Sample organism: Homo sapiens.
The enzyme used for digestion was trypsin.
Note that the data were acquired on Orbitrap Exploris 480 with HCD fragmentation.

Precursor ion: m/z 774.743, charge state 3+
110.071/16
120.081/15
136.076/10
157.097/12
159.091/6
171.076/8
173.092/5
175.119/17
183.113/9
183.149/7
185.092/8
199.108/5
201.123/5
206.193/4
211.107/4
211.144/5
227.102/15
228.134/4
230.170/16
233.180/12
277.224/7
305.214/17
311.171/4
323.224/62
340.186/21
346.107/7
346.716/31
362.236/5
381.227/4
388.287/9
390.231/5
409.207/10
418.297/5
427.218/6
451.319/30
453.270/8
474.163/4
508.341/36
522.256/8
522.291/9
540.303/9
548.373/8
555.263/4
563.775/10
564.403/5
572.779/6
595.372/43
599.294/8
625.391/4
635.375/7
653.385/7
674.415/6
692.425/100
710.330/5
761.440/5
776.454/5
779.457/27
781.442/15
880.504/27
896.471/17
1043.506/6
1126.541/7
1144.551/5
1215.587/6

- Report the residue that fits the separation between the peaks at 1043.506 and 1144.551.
  Observed 101.045, residue mass 101.048, matched to threonine (T).

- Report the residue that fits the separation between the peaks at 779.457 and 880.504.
  Taking the difference yields 101.047, in agreement with threonine (T), residue mass 101.048.

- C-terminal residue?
  Lysine [K].

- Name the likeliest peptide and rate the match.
  IPEISIQDM[Oxidation]TAQVTSPSGK[TMTpro] (firm, 98%)

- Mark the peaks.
  y1 451.319, y2 508.341, y3 595.372, y4 692.425, y4++ 346.716, y5 779.457, y5++ 390.231, y6 880.504, b2 211.144, b3 340.186, b4 453.270, b5 540.303, b6 653.385, b7 781.442, b8 896.471, b9 1043.506, b10 1144.551, b11 1215.587, y4-H2O 674.415, y5-H2O 761.440, y5-H2O++ 381.227, b5-H2O 522.291, b6-H2O 635.375, b10-H2O 1126.541, a2 183.149, a6 625.391, internal-SP-CO 157.097, internal-TA 173.092, internal-IS-H2O 183.113, internal-SP 185.092, internal-PE-CO 199.108, internal-IS 201.123, internal-PE 227.102, internal-QV 228.134, internal-PEIS 427.218, whole tag 305.214

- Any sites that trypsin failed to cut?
  It has none.

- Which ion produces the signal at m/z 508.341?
  m/z: 508.341 | Ion: y2 | Description: the last 2 residues (GK), charge 1+